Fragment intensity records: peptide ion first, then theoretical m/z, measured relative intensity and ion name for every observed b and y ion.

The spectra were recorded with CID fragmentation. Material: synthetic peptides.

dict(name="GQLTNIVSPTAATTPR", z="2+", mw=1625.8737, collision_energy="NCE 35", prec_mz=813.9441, ms2={272.172: (40, "y2"), 299.171: (20, "b3"), 373.219: (50, "y3"), 400.219: (20, "b4"), 451.241: (10, "y9 2+"), 474.267: (50, "y4"), 514.262: (20, "b5"), 545.304: (100, "y5"), 614.338: (10, "y12 2+"), 616.341: (40, "y6"), 627.346: (250, "b6"), 664.862: (20, "y13 2+"), 717.389: (20, "y7"), 721.404: (60, "y14 2+"), 726.414: (300, "b7"), 785.433: (30, "y15 2+"), 901.474: (980, "y9"), 1000.542: (1000, "y10"), 1011.547: (20, "b10"), 1082.584: (60, "b11"), 1113.626: (120, "y11"), 1153.621: (30, "b12"), 1227.669: (100, "y12"), 1254.669: (40, "b13"), 1328.717: (50, "y13"), 1355.717: (50, "b14")})

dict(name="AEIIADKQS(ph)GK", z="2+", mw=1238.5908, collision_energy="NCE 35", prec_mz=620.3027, ms2={201.087: (270, "b2"), 204.134: (100, "y2"), 314.171: (680, "b3"), 371.133: (80, "y3"), 371.660: (10, "y6 2+"), 407.179: (40, "y7 2+"), 427.255: (350, "b4"), 435.240: (30, "b8 2+"), 463.721: (170, "y8 2+"), 498.292: (210, "b5"), 499.191: (90, "y4"), 518.739: (80, "b9 2+"), 520.263: (750, "y9 2+"), 547.250: (180, "b10 2+"), 584.784: (180, "y10 2+"), 613.319: (60, "b6"), 627.286: (130, "y5"), 741.414: (80, "b7"), 742.313: (470, "y6"), 813.350: (1000, "y7"), 869.473: (100, "b8"), 926.434: (370, "y8"), 1036.471: (40, "b9"), 1039.518: (120, "y9"), 1093.493: (60, "b10")})

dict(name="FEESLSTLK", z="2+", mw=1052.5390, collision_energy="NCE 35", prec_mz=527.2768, ms2={260.197: (20, "y2"), 277.118: (470, "b2"), 361.245: (50, "y3"), 406.161: (110, "b3"), 448.277: (170, "y4"), 493.193: (50, "b4"), 561.361: (70, "y5"), 606.277: (30, "b5"), 648.393: (250, "y6"), 693.309: (20, "b6"), 777.435: (1000, "y7"), 906.478: (80, "y8"), 907.441: (30, "b8")})

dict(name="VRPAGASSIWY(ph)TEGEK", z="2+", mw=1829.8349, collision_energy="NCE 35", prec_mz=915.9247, ms2={256.177: (40, "b2"), 276.155: (30, "y2"), 333.177: (170, "y3"), 353.230: (40, "b3"), 363.698: (20, "b8 2+"), 420.240: (20, "b9 2+"), 424.267: (150, "b4"), 462.219: (110, "y4"), 481.288: (70, "b5"), 513.280: (150, "b10 2+"), 552.325: (130, "b6"), 553.234: (80, "y8 2+"), 563.267: (160, "y5"), 596.750: (70, "y9 2+"), 634.795: (110, "b11 2+"), 639.357: (180, "b7"), 640.266: (100, "y10 2+"), 685.319: (210, "b12 2+"), 704.295: (120, "y12 2+"), 726.389: (80, "b8"), 739.814: (50, "y13 2+"), 749.840: (90, "b13 2+"), 778.351: (100, "b14 2+"), 788.340: (280, "y14 2+"), 806.297: (280, "y6"), 839.473: (440, "b9"), 842.872: (360, "b15 2+"), 866.391: (1000, "y15 2+"), 992.376: (280, "y7"), 1025.553: (570, "b10"), 1105.460: (60, "y8"), 1192.492: (130, "y9"), 1268.582: (250, "b11"), 1279.524: (100, "y10"), 1350.561: (20, "y11"), 1369.630: (60, "b12"), 1407.583: (120, "y12"), 1478.620: (30, "y13"), 1498.673: (380, "b13"), 1555.694: (90, "b14"), 1575.673: (660, "y14"), 1684.737: (260, "b15")})

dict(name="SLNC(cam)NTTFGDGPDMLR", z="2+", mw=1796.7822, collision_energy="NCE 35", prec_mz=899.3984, ms2={288.203: (50, "y2"), 315.166: (20, "b3"), 419.243: (80, "y3"), 475.197: (40, "b4"), 534.270: (10, "y4"), 554.758: (10, "y10 2+"), 589.240: (50, "b5"), 631.323: (180, "y5"), 662.304: (20, "y12 2+"), 688.345: (690, "y6"), 690.288: (120, "b6"), 742.319: (60, "y13 2+"), 791.335: (130, "b7"), 799.340: (540, "y14 2+"), 803.372: (210, "y7"), 855.882: (70, "y15 2+"), 860.393: (1000, "y8"), 938.404: (140, "b8"), 995.425: (50, "b9"), 1007.461: (410, "y9"), 1108.509: (310, "y10"), 1110.452: (280, "b10"), 1167.474: (30, "b11"), 1209.557: (200, "y11"), 1323.600: (140, "y12"), 1379.553: (60, "b13"), 1483.630: (80, "y13"), 1510.594: (40, "b14"), 1597.673: (20, "y14"), 1623.678: (90, "b15")})